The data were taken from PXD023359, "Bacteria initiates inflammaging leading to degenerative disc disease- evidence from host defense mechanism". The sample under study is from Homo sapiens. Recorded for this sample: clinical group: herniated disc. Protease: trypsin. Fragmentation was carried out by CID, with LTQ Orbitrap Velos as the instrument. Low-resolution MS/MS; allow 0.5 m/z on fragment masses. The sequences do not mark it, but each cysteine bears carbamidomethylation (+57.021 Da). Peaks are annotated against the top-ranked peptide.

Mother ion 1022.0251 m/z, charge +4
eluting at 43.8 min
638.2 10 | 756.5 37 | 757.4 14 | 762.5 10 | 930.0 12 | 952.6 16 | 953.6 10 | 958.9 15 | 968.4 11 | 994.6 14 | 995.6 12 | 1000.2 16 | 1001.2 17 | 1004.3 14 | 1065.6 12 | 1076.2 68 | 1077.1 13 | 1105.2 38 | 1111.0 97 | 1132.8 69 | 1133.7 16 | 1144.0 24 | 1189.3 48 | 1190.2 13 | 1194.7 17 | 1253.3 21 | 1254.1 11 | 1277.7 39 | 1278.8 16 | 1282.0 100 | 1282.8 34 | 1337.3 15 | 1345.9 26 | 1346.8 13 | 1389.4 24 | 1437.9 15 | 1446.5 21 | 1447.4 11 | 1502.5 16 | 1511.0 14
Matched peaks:
y16^2: 930.0
y17^2 +E: 994.6
y18^2 +Y: 1076.2
y19^2 +I: 1132.8
y20^2 +L: 1189.3
y21^2 +Q: 1253.3
y23^2 +QG: 1345.9
y24^2 +S: 1389.4
y25^2 +N: 1446.5
y26^2 +E: 1511.0
y29^3 +PVL: 1111.0
y30^3 +V: 1144.0
b7: 756.5
b9 +PV: 952.6
b10 +L: 1065.6
b11 +E: 1194.7
b14^2 +NSQ: 762.5
b18^2: 968.4
b20-H2O^2: 1105.2
y22^2 or y34^3: 1282.0
b7 iso1: 757.4
b9 iso1: 953.6
Best hit: KNPFGLVPVLENSQGQLIYESAITCEYLDE[+14.0157]AYPGKK (very weak) / KNPFGLVPVLENSQGQLIYESAITCE[+14.0157]YLDEAYPGKK (very weak) / KNPFGLVPVLENSQGQLIYESAITCEYLD[+14.0157]EAYPGKK (very weak)
The fragments leave the site open.
Neutral mass: 4084.071 Da